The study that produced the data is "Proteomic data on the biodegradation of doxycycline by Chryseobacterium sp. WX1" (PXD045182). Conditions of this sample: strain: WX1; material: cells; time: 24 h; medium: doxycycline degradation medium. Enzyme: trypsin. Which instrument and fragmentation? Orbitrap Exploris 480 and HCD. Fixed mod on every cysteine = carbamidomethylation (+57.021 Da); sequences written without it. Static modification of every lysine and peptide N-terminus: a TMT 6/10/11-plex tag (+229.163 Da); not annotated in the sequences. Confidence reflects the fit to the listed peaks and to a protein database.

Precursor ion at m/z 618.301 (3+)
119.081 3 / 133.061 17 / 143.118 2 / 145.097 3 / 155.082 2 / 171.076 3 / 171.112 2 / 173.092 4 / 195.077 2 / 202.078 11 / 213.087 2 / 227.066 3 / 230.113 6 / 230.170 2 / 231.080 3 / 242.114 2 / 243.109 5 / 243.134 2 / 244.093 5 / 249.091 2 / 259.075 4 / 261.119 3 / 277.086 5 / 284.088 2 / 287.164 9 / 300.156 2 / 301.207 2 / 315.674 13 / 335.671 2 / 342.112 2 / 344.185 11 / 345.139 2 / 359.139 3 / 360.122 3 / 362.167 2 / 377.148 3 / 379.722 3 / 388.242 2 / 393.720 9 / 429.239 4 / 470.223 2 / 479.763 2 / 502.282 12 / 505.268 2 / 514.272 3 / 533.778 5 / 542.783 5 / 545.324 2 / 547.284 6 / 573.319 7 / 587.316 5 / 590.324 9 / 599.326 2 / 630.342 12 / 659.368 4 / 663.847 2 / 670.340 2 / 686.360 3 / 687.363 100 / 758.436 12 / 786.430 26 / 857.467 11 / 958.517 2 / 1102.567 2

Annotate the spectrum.
133.06 y1, 261.12 y2, 362.17 y3, 301.21 b1, 388.24 b2, 502.28 b3, 573.32 b4, 630.34 b5, 687.36 b6, 786.43 b7, 857.47 b8, 958.52 b9, 1102.57 b11, 243.11 y2-H2O, 244.09 y2-NH3, 345.14 y3-NH3, 670.34 b6-NH3, 545.32 a4, 659.37 a6, 758.44 a7, 143.12 int. VA-CO, 145.10 int. AT-CO, 155.08 int. AT-H2O, 171.11 int. VA, 173.09 int. AT, 230.11 int. TQ, 231.08 int. M[Oxidation]T-H2O, 243.13 int. LE, 249.09 int. M[Oxidation]T, 259.08 int. EM[Oxidation]-H2O, 277.09 int. EM[Oxidation], 300.16 int. GLE, 359.14 int. M[Oxidation]TQ-H2O, 377.15 int. M[Oxidation]TQ, 230.17 intact tag

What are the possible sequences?
ASNAGGVATSGLEM[Oxidation]TQN (99%)

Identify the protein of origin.
Glutamate dehydrogenase (EG352_15625, A0A1Z3W798, Chryseobacterium indologenes), residues 375 to 391 (shared; other genes: 3).

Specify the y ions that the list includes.
y1, y2 and y3.